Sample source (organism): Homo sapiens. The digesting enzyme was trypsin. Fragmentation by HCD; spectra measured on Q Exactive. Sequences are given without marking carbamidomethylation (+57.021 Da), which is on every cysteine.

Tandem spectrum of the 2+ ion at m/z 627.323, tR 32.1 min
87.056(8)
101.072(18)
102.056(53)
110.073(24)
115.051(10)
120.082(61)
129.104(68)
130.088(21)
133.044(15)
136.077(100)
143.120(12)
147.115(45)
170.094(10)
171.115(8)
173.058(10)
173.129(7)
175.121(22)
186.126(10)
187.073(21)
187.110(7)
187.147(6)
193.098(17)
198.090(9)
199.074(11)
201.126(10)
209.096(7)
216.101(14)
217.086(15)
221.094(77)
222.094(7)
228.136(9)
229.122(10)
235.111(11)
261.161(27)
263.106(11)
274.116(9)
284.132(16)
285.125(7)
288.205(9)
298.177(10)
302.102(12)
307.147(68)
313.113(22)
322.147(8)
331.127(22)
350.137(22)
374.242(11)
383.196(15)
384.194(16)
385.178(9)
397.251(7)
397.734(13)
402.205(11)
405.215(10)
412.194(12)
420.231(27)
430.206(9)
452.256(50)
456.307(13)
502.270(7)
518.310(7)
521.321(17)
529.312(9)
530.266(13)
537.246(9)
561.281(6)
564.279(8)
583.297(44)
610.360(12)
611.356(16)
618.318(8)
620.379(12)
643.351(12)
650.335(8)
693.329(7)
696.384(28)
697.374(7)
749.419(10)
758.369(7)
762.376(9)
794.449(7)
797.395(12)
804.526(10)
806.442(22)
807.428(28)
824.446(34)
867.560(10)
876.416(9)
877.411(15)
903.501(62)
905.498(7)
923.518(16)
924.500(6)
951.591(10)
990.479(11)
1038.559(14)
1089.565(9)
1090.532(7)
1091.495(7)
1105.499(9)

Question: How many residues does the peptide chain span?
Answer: The peptide has 11 residues.

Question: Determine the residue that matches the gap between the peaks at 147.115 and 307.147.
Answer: The residue mass of cysteine (C) with carbamidomethylation is 160.031, which matches the gap of 160.032.

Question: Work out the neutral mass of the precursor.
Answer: Taking the proton mass 1.00728 off the m/z and then multiplying by 2 gives 1252.631 Da.

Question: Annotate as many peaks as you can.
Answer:
* 147.115 = y1+
* 307.147 = y2+
* 420.231 = y3+
* 583.297 = y4+
* 696.384 = y5+
* 824.446 = y6+
* 923.518 = y7+
* 1038.559 = y8+
* 115.051 = b2+
* 216.101 = b3+
* 331.127 = b4+
* 430.206 = b5+
* 129.104 = y1-H2O+
* 130.088 = y1-NH3+
* 807.428 = y6-NH3+
* 198.090 = b3-H2O+
* 313.113 = b4-H2O+
* 412.194 = b5-H2O+
* 87.056 = a2+
* 402.205 = a5+
* 618.318 = parent-H2O++
* 405.215 = int QIY
* 101.072 = Imm-Q
* 133.044 = Imm-C(cam)
* 136.077 = Imm-Y

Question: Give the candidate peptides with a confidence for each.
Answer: GGTDVQIYICK (99%)

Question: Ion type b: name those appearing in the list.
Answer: b2, b3, b4 and b5.

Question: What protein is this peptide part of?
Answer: Pre-mRNA-processing factor 19 (PRPF19, Q9UMS4), residues 453 to 463.

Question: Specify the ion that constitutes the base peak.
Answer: The peak at m/z 136.077 is Imm-Y: the immonium ion of tyrosine.

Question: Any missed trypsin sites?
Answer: None were missed.